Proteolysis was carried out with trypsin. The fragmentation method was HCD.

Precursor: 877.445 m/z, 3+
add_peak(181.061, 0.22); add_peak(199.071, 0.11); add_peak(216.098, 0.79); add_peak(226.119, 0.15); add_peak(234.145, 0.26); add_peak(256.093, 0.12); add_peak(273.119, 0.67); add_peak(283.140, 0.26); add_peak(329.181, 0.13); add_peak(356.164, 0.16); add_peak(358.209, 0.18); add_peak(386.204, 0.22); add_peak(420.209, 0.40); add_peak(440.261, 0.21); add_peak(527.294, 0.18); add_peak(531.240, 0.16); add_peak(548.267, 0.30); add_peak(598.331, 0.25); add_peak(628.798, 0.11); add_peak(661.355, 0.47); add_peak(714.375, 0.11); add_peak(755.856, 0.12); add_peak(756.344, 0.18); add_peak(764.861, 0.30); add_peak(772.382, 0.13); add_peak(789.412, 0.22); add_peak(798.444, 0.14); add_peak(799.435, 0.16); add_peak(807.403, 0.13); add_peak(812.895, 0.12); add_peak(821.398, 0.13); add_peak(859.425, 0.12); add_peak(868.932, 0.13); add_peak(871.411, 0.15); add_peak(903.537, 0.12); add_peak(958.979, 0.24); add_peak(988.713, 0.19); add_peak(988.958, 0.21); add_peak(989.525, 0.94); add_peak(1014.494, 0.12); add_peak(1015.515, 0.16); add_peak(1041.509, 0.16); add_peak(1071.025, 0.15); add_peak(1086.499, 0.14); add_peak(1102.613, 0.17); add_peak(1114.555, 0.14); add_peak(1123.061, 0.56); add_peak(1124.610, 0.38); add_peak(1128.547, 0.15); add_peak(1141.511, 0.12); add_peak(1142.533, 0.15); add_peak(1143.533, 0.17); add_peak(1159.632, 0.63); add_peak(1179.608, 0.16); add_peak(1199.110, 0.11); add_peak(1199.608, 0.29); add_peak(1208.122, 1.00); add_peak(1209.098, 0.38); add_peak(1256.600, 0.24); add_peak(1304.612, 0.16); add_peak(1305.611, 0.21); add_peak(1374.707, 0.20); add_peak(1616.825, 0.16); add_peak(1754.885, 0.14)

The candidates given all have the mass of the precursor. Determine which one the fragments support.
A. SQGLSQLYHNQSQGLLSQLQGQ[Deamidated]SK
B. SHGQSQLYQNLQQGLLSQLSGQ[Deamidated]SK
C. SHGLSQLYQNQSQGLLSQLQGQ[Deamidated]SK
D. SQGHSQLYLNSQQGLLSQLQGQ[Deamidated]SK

Choice A (SQGLSQLYHNQSQGLLSQLQGQ[Deamidated]SK).

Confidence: 0.99
Identified fragments:
199.071,b2-NH3
216.098,b2
234.145,y2
256.093,b3-NH3
273.119,b3
329.181,internal LSQ
358.209,a4
386.204,b4
420.209,y4
531.240,y5-NH3
548.267,y5
628.798,b11 2+
661.355,y6
714.375,b7
755.856,b14-H2O 2+
756.344,b14-NH3 2+
764.861,b14 2+
772.382,y7-NH3
789.412,y7
812.895,b15-NH3 2+
821.398,b15 2+
859.425,b8-H2O
868.932,b16-H2O 2+
958.979,y17 2+
989.525,y9
1014.494,b9
1015.515,y18 2+
1071.025,y19-NH3 2+
1102.613,y10
1114.555,y20-NH3 2+
1123.061,y20 2+
1128.547,b10
1159.632,y11
1179.608,y21 2+
1199.608,y22-NH3 2+
1208.122,y22 2+
1256.600,b11
1374.707,y13
1616.825,y15
1754.885,b16